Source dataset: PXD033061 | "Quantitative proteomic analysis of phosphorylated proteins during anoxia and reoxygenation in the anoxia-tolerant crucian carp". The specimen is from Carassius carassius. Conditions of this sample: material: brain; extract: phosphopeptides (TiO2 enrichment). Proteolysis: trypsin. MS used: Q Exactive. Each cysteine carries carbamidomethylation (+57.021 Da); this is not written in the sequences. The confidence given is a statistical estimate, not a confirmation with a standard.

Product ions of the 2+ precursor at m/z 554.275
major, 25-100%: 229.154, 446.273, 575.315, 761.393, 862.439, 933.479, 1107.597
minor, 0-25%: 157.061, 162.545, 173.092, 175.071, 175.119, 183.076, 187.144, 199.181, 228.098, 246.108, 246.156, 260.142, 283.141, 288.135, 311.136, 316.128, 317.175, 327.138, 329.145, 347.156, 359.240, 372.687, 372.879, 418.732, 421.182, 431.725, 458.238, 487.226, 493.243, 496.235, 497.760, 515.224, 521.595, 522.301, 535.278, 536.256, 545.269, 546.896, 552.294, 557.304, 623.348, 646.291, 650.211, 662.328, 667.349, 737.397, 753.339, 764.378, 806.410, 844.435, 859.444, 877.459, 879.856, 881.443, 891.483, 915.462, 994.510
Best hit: SSATWESLAR (prob. 99%)
Formula: C47H74N14O17 | Intensity explained: 68% | Cleavages seen: 8 of 9 | Protein: Sodium/potassium-transporting ATPase subunit alpha (atp1a1b, A0A6P6KQ07) | Measured neutral mass: 1106.535 Da | Order taken from the database: none
Peak labels:
157.061: b2-H2O
173.092: AT internal
175.071: b2
175.119: y1
228.098: b3-H2O
246.108: b3
246.156: y2
288.135: TW internal
316.128: WE internal
329.145: b4-H2O
347.156: b4
359.240: y3
372.687: y6-NH3^2
431.725: y7^2
446.273: y4
458.238: y8-H2O^2
515.224: b5-H2O
545.269: parent-H2O^2
557.304: y5-H2O
575.315: y5
761.393: y6
844.435: y7-H2O
862.439: y7
915.462: y8-H2O
933.479: y8